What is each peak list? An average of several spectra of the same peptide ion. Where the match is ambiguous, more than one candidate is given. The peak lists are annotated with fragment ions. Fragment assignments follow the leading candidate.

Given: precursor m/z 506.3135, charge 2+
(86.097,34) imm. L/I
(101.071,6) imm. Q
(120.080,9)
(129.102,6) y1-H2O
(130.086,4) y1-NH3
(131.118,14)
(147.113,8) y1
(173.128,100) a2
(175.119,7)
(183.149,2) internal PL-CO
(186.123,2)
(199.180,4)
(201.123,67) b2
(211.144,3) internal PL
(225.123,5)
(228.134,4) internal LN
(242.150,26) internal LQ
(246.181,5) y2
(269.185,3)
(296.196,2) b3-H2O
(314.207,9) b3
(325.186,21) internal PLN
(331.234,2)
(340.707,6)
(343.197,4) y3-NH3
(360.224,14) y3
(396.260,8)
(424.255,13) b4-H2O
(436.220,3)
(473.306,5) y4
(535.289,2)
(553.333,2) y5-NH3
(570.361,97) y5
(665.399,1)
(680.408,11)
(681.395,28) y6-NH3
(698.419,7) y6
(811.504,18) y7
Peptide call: SLLQPLNVK
Confidence in the match: 0.99
PTMs: none
Chemical formula: C46H82N12O13
Calculated monoisotopic mass: 1010.6124 Da
Bond coverage: 7 of 8
Protein: Keratin, type II cytoskeletal 2 epidermal (KRT2, P35908)
Residues whose order the peaks leave open: S1-L2

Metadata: Source species: Homo sapiens. Peptides were fragmented with HCD.